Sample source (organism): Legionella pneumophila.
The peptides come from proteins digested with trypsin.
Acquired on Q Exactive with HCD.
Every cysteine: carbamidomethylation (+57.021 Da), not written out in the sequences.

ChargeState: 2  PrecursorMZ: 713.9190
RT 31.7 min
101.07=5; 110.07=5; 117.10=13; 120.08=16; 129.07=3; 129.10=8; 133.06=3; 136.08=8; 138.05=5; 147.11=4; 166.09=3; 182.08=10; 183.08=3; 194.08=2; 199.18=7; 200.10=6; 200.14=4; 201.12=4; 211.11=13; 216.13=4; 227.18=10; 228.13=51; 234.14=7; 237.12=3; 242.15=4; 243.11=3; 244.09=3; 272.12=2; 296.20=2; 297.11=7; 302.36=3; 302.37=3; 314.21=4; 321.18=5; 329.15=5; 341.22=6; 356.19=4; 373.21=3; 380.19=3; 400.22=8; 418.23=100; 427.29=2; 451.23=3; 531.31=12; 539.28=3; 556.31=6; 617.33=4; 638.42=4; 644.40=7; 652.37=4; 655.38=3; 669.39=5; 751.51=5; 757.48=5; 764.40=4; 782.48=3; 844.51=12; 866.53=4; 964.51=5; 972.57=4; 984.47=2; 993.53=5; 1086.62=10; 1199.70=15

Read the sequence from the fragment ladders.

The precursor has m/z 713.9190 and charge 2+, which gives a neutral mass of 1425.823 Da.

y series | from C-terminus | start H2O + H+ (19.018):
y1 147.11: +128.09 = K
y2 234.14: +87.03 = S
y3 321.18: +87.04 = S
y4 418.23: +97.05 = P
y5 531.31: +113.08 = L/I
y6 644.40: +113.09 = L/I
y7 757.48: +113.08 = L/I
y8 844.51: +87.03 = S
y9 972.57: +128.06 = Q
y10 1086.62: +114.05 = N
y11 1199.70: +113.08 = L/I
Spacing between the final y ion and MH+: 227.13 = a gap that may be A + R, or L/I + N, or Q + V (this step gives no order)

The b-ion series, read from the N-terminus, with a start of 1.007 (one proton):
b2 228.13: +227.12 = a gap that may be A + R, or L/I + N, or Q + V (this step gives no order)
b3 341.22: +113.09 = L/I

So far the sequence reads {227.12}LNQSLLLPSSK, with masses in place of the unread parts. L is written for L/I.

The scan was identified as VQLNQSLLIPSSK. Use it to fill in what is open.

227.12: VQ, 227.127 by calculation
Its calculated mass is 1425.819 Da, and the precursor gives 1425.823.

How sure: firm, 99%
Annotated peaks:
- 101.07: immonium Q
- 129.10: y1-18
- 147.11: y1
- 199.18: LL-28 internal
- 200.14: a2
- 201.12: SL internal
- 211.11: b2-17
- 216.13: y2-18
- 227.18: LL internal
- 228.13: b2
- 234.14: y2
- 242.15: QL internal
- 243.11: NQ internal
- 272.12: PSS internal
- 296.20: SLL-18 internal
- 314.21: SLL internal
- 321.18: y3
- 341.22: b3
- 356.19: QLN internal
- 400.22: y4-18
- 418.23: y4
- 427.29: SLLI internal
- 531.31: y5
- 644.40: y6
- 655.38: y12-18(2+)
- 757.48: y7
- 844.51: y8
- 972.57: y9
- 1086.62: y10
- 1199.70: y11